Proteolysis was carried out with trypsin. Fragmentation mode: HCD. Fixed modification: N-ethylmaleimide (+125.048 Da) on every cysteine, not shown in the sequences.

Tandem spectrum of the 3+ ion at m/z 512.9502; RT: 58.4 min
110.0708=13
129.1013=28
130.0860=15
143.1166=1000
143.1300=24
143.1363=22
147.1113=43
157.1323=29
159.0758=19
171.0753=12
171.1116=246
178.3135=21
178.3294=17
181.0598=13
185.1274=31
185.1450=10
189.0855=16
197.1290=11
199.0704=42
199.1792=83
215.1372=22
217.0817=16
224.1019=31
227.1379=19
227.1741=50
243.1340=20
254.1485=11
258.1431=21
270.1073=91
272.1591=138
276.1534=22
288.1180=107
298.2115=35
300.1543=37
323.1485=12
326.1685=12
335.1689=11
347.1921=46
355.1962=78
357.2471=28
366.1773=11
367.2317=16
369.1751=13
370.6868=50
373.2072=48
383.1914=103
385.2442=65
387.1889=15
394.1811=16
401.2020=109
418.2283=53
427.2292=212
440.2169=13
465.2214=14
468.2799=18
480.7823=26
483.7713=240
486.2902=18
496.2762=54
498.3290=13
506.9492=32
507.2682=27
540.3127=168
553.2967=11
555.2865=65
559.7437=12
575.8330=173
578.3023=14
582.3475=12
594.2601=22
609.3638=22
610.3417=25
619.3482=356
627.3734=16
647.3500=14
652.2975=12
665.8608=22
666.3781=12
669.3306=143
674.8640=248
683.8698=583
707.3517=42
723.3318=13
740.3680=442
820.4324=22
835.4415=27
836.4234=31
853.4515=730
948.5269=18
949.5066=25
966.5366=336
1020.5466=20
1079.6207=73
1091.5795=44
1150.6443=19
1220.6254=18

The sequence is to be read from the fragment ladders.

With m/z 512.9502 and charge 3+, the precursor has a neutral mass of 1535.829 Da.

y fragments, read from the C-terminus, starting with one water and one proton (19.018):
y1 147.1113: +128.0935 = K
y2 276.1534: +129.0421 = E
y3 347.1921: +71.0387 = A
y4 418.2283: +71.0362 = A
y5 555.2865: +137.0582 = H
y6 669.3306: +114.0441 = N
y7 740.3680: +71.0374 = A
y8 853.4515: +113.0835 = L/I
y9 966.5366: +113.0851 = L/I
y10 1079.6207: +113.0841 = L/I
The whole peptide (MH+) lies 457.22 above the last y ion, matching an unassigned stretch

b ladder from the N-terminus, baseline proton = 1.007:
b2 171.1116: +170.1043 = a mass that would fit A + V, or G + L/I
b3 300.1543: +129.0427 = E
b4 387.1889: +87.0346 = S

From b 387.1889, y 1079.6207 and the neutral mass: 71.03 = A

What the steps support is {170.1043}ESALLLANHAAEK; they leave the rest open. Leu and Ile weigh the same, so both are written L.

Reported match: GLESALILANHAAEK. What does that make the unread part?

The gap of 170.1043 is GL, calculated 170.106.
The peptide's calculated mass is 1535.831 Da.

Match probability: 99%
Peak annotations: 110.0708 is imm H | 129.1013 is y1-H2O | 130.0860 is y1-NH3 | 143.1166 is a2 | 147.1113 is y1 | 157.1323 is int. AL-CO | 159.0758 is int. SA | 171.1116 is b2 | 185.1274 is int. AL | 189.0855 is int. ES-CO | 199.0704 is int. ES-H2O | 199.1792 is int. LI-CO | 215.1372 is int. LE-CO | 217.0817 is int. ES | 227.1741 is int. LI | 243.1340 is int. LE | 258.1431 is y2-H2O | 270.1073 is int. ESA-H2O | 272.1591 is a3 | 276.1534 is y2 | 288.1180 is int. ESA | 298.2115 is int. ALI | 300.1543 is b3 | 323.1485 is int. ANH | 335.1689 is y6²⁺ | 347.1921 is y3 | 369.1751 is b4-H2O | 370.6868 is y7²⁺ | 385.2442 is int. SALI | 387.1889 is b4 | 394.1811 is int. ANHA | 401.2020 is y4-NH3 | 418.2283 is y4 | 427.2292 is y8²⁺ | 440.2169 is b5-H2O | 483.7713 is y9²⁺ | 506.9492 is precursor-H2O³⁺ | 540.3127 is y10²⁺ | 553.2967 is b6-H2O | 555.2865 is y5 | 575.8330 is y11²⁺ | 610.3417 is y12-H2O²⁺ | 619.3482 is y12²⁺ | 652.2975 is y6-NH3 | 666.3781 is b7-H2O | 669.3306 is y6 | 674.8640 is y13-H2O²⁺ | 683.8698 is y13²⁺ | 740.3680 is y7 | 835.4415 is y8-H2O | 836.4234 is y8-NH3 | 853.4515 is y8 | 948.5269 is y9-H2O | 949.5066 is y9-NH3 | 966.5366 is y9 | 1079.6207 is y10